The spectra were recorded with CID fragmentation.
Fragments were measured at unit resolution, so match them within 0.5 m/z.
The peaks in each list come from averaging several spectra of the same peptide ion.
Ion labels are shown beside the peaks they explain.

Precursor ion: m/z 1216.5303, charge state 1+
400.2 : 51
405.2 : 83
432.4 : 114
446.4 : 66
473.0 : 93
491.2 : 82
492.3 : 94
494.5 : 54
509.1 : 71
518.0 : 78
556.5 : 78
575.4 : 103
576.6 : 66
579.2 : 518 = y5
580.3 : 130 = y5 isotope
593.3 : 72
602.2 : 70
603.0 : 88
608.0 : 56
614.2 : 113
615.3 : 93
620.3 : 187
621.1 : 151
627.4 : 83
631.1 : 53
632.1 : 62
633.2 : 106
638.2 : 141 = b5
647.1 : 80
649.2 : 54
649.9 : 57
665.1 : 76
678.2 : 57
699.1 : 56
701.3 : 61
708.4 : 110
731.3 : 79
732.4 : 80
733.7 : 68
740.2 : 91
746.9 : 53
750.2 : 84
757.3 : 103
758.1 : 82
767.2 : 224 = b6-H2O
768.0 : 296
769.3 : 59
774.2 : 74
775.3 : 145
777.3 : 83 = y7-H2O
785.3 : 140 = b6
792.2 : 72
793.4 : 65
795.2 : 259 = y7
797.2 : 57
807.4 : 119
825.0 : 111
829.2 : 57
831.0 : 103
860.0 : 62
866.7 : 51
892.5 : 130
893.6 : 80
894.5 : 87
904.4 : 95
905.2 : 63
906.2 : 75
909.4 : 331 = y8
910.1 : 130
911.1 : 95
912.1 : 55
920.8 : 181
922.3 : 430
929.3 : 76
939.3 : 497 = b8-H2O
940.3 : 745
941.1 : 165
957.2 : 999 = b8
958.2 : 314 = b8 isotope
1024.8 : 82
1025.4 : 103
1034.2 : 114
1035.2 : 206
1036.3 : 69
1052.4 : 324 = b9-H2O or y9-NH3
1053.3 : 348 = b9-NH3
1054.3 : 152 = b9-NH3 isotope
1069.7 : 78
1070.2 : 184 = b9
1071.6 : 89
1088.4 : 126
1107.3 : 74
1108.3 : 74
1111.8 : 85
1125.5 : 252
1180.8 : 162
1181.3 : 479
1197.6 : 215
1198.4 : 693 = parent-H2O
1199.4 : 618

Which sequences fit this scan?
FC[Carbamidomethyl]NSEFGDLK
Match confidence: 99%

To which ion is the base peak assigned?
m/z 957.2: b8, the first 8 residues (FCNSEFGD), charge 1+.

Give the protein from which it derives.
UPF0502 protein YceH (yceH, P29217), residues 85 to 94.

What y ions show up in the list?
y5, y7 and y8.